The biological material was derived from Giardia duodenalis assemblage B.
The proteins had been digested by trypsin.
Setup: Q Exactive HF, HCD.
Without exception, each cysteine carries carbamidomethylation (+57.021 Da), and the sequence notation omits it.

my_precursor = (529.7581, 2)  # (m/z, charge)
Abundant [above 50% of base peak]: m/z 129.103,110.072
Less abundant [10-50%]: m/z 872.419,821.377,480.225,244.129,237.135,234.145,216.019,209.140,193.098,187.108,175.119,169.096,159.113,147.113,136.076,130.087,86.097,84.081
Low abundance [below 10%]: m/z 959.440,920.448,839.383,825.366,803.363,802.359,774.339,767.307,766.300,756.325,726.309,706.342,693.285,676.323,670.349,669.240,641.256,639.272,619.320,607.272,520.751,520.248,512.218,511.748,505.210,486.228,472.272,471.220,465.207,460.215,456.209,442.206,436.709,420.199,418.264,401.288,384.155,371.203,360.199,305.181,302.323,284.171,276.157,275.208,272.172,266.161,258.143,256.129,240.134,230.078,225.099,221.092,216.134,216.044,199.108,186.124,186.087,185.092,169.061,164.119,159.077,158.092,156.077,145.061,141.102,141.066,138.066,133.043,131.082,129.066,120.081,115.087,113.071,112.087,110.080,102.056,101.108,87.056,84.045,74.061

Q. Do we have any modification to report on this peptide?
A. No, none to report.

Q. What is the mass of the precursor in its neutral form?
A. 1057.502 Da, calculated as (m/z − 1.00728) × 2.

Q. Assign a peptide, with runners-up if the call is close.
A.
* VSSDHDLASK (99%)

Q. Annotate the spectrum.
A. 84.08 [imm. K-17], 86.10 [imm. L/I], 101.11 [imm. K], 110.07 [imm. H], 129.10 [y1-18], 130.09 [y1-17], 147.11 [y1], 159.11 [a2], 169.10 [b2-18], 187.11 [b2], 216.13 [y2-18], 234.15 [y2], 256.13 [b3-18], 258.14 [y5-18^2], 305.18 [y3], 418.26 [y4], 436.71 [y8^2], 471.22 [y9-18^2], 480.23 [y9^2], 520.75 [p-18^2], 641.26 [b6], 670.35 [y6], 825.37 [b8], 872.42 [y8], 959.44 [y9]

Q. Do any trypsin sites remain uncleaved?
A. No site was missed.

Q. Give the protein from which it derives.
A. CDC19 (QR46_1506, A0A132NWL0), residues 1191 to 1200.